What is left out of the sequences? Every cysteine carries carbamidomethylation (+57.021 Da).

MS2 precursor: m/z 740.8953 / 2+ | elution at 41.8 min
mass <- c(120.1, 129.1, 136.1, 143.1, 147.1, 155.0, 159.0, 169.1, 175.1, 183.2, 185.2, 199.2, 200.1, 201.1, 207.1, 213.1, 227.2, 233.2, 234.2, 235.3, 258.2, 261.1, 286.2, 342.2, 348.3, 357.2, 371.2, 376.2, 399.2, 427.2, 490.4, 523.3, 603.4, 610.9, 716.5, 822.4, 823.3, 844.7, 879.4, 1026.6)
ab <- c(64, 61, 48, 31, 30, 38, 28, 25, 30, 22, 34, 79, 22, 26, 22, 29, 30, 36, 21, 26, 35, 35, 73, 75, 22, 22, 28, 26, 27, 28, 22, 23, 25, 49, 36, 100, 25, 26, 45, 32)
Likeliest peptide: LLDLFYNVNNQK
Confidence: very strong, 99%
Theoretical neutral mass: 1479.7722 Da
Mass error: +2.6 ppm
Explained intensity: 41%
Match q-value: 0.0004
Protein match: Transcription-repair-coupling factor (mfd, P57381)
Order not shown by the fragments: N7-Q11
Peaks accounted for: y1 = 147.1, y6 = 716.5, y7 = 879.4, y8 = 1026.6, b2 = 227.2, b3 = 342.2, y1-H2O = 129.1, y2-NH3 = 258.2, y3-H2O = 371.2, a2 = 199.2, a4 = 427.2, immonium F = 120.1, immonium Y = 136.1

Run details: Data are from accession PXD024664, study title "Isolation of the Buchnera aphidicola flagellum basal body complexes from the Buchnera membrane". Sample from Buchnera aphidicola str. APS (Acyrthosiphon pisum). Sample conditions: strain: APS (symbiont of Acyrthosiphon pisum); material: Buchnera cells isolated from pea aphids; host: Acyrthosiphon pisum line LSR1, 4th instar. The proteins underwent trypsin digestion. Instrument | Orbitrap Fusion. Fragment m/z values are accurate only to about 0.5.